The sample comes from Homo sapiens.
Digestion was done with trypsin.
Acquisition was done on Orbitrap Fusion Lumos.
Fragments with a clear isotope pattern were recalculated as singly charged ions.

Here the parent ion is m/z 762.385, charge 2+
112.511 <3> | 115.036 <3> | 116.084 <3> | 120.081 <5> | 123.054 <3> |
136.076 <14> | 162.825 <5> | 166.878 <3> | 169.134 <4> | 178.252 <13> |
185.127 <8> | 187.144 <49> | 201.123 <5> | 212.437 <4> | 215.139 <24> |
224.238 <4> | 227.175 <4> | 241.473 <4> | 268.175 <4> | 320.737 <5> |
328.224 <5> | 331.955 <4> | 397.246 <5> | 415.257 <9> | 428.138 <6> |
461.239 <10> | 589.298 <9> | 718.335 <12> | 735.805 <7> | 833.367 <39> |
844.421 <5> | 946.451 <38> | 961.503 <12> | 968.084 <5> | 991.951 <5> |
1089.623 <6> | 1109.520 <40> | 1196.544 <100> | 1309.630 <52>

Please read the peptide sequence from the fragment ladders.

Precursor m/z = 762.385, charge = 2+, neutral mass = 1522.755 Da.

We read the y series from the C-terminus, starting from water plus a proton (19.018):
y1 185.127: +166.109 = R(+10.01)
y3 461.239: +276.112 = possibly E + F
y4 589.298: +128.059 = Q
y5 718.335: +129.037 = E
y6 833.367: +115.032 = D
y7 946.451: +113.084 = L/I
y8 1109.520: +163.069 = Y
y9 1196.544: +87.024 = S
y10 1309.630: +113.086 = L/I
The gap from the last y ion to the whole peptide (MH+) is 214.13, which corresponds to possibly L/I + T

Take a proton (1.007) as the start and read the b series from the N-terminus:
b2 215.139: +214.132 = possibly L/I + T
b3 328.224: +113.085 = L/I
b4 415.257: +87.033 = S

That gives [214.132]LSYLDEQ[276.112]R(+10); these steps do not settle the rest. I and L are not distinguished.

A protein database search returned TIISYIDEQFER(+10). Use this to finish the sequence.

- TI: calculated 214.132, observed 214.132
- FE: calculated 276.111, observed 276.112
The peptide's calculated mass is 1522.754 Da.

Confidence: high
Ions assigned: y1 = 185.127; y3 = 461.239; y4 = 589.298; y5 = 718.335; y6 = 833.367; y7 = 946.451; y8 = 1109.520; y9 = 1196.544; y10 = 1309.630; b2 = 215.139; b3 = 328.224; b4 = 415.257; b4-18 = 397.246; a2 = 187.144; internal IS = 201.123; internal II = 227.175; immonium F = 120.081; immonium Y = 136.076